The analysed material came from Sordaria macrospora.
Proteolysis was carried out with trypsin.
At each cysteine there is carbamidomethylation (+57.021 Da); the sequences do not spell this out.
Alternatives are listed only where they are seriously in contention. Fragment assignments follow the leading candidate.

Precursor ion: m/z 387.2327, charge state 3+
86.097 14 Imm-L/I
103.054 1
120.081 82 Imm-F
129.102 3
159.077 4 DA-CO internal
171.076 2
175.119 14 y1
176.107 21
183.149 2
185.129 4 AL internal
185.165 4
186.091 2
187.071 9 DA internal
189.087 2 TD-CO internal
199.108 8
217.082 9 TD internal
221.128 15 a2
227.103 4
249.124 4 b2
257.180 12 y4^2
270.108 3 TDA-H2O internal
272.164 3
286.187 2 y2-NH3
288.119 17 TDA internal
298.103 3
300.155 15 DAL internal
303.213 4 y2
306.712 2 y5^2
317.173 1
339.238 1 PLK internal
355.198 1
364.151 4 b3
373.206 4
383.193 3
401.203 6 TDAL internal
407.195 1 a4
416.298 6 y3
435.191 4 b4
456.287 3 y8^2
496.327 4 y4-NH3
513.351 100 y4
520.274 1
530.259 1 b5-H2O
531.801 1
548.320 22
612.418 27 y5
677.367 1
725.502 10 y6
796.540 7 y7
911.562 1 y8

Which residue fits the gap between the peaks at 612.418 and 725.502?
The two peaks differ by 113.084; this matches leucine or isoleucine (L/I), residue mass 113.084.

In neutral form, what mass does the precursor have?
1158.676 Da, from (m/z − 1.00728) × 3.

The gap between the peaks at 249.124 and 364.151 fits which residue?
Observed difference: 115.027. Matching residue: aspartate (D). Residue mass: 115.027.

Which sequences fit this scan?
FTDALVPLKR - very high

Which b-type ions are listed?
b2, b3 and b4.